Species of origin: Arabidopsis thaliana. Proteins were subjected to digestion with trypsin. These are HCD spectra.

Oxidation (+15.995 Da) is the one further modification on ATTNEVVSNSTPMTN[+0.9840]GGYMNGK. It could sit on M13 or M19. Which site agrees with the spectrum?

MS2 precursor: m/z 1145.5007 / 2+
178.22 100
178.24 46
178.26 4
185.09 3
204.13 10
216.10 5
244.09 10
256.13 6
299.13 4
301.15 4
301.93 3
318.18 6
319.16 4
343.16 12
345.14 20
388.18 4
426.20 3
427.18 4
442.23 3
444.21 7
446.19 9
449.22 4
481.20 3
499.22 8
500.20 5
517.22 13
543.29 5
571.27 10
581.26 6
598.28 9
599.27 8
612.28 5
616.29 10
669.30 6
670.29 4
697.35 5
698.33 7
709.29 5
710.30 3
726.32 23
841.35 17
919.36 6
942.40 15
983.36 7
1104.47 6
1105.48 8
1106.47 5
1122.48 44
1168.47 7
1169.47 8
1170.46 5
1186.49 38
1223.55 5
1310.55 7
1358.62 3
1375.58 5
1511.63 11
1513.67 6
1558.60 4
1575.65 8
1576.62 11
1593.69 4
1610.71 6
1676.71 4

Ion evidence (y7 at 726.32, y8 at 841.35 and y9 at 942.40) fits M13, not M19. Modified at M13: ATTNEVVSNSTPM[+15.9949]TN[+0.9840]GGYMNGK.

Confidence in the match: 98%
Ion assignments:
- 204.13: y2
- 256.13: b3-H2O
- 301.15: y3-NH3
- 318.18: y3
- 343.16: int(NEV)
- 345.14: int(TNE)
- 388.18: b4
- 442.23: int(NEVV)
- 444.21: int(TNEV)
- 446.19: int(TTNE)
- 449.22: y4
- 499.22: b5-H2O
- 500.20: b5-NH3
- 517.22: b5
- 598.28: b6-H2O
- 599.27: b6-NH3
- 612.28: y5
- 616.29: b6
- 669.30: y6
- 697.35: b7-H2O
- 698.33: b7-NH3
- 709.29: y7-NH3
- 726.32: y7
- 841.35: y8
- 942.40: y9
- 1122.48: y11-CH4SO
- 1168.47: y11-H2O
- 1169.47: y11-NH3
- 1186.49: y11
- 1511.63: y15-CH4SO
- 1558.60: y15-NH3
- 1575.65: y15
- 1610.71: y16-CH4SO